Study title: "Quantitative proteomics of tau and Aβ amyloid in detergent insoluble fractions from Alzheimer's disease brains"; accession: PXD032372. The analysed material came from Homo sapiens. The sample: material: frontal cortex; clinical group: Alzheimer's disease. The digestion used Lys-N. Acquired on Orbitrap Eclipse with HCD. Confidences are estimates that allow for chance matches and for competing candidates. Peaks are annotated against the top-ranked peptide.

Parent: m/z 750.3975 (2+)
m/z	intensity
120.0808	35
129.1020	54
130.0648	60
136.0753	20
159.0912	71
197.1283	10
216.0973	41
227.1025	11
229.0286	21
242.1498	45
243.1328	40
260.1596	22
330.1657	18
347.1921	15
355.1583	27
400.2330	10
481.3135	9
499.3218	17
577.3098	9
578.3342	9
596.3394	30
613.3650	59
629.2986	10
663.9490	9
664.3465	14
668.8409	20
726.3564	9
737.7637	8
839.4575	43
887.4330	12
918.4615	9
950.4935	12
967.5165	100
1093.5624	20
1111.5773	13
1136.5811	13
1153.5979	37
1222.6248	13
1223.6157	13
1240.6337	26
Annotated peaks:
* 260.1596 = y2 +QL
* 347.1921 = y3 +S
* 887.4330 = y7
* 499.3218 = b5
* 613.3650 = b6 +N
* 839.4575 = b8 +PE
* 967.5165 = b9 +Q
* 1153.5979 = b10 +W
* 577.3098 = b10^2
* 1240.6337 = b11 +S
* 242.1498 = y2-H2O
* 243.1328 = y2-NH3
* 330.1657 = y3-NH3
* 481.3135 = b5-H2O
* 596.3394 = b6-NH3
* 950.4935 = b9-NH3
* 1136.5811 = b10-NH3
* 1222.6248 = b11-H2O
* 1223.6157 = b11-NH3
* 216.0973 = int. SQ
* 227.1025 = int. PE
* 355.1583 = int. PEQ
* 159.0912 = imm. W
Matches:
1. KGISLNPEQWSQL, probability 99%
Modified residues: none | Molecular formula: C67H106N18O21 | Theoretical neutral mass: 1498.7780 Da | Mass error: +1.6 ppm | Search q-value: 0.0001 | Protein match: Activated RNA polymerase II transcriptional coactivator p15 (SUB1, P53999) | Species: Homo sapiens | Precursor neutral mass: 1498.780 Da